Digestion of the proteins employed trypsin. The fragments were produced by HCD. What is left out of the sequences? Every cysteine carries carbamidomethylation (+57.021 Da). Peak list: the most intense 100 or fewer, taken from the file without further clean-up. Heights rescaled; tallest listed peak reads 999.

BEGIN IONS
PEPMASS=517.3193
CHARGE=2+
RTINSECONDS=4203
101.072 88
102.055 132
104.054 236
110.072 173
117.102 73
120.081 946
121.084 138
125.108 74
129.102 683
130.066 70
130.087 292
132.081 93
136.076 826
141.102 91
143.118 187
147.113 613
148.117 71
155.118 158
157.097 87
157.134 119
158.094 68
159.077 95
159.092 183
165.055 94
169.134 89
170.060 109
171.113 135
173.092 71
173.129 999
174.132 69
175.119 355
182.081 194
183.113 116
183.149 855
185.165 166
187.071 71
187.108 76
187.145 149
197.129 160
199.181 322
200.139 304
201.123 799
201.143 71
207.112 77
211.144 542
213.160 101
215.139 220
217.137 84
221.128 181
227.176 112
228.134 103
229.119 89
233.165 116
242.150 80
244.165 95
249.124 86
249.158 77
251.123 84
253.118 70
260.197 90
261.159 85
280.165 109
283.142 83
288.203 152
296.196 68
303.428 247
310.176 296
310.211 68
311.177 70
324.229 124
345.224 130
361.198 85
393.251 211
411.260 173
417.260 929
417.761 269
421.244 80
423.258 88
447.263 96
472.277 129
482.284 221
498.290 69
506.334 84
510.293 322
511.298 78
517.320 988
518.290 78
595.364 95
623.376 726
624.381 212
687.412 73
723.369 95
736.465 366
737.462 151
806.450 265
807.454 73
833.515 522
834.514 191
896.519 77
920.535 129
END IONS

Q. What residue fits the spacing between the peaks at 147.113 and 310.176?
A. The spacing comes out at 163.063. That corresponds to tyrosine (Y), residue mass 163.063.

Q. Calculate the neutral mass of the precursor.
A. First m/z − 1.00728, then × 2: 1032.624 Da.

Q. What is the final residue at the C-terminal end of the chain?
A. Lysine [K].

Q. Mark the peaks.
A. 173.129 [a2], 517.320 [precursor++], 417.260 [y7++], 136.076 [immonium Y], 201.123 [b2], 623.376 [y5], 129.102 [y1-H2O], 147.113 [y1], 833.515 [y7], 736.465 [y6], 310.176 [y2], 130.087 [y1-NH3], 417.761 [y7++ 13C], 624.381 [y5 13C], 393.251 [b4-H2O], 834.514 [y7 13C], 411.260 [b4], 737.462 [y6 13C], 920.535 [y8], 183.113 [b2-H2O], 280.165 [b3-H2O], 423.258 [y3], 687.412 [int PISILY], 148.117 [y1 13C], 311.177 [y2 13C], 174.132 [a2 13C], 498.290 [b5]

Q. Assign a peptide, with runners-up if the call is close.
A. {"LSPISILYK": "99%"}

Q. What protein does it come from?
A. Growth/differentiation factor 2 (Gdf2, Q9WV56, Mus musculus), residues 397 to 405.

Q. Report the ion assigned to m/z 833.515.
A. The peak at m/z 833.515 is assigned to y7, which represents the last 7 residues (PISILYK), charge 1+.

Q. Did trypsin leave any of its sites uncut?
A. Missed cleavages: none.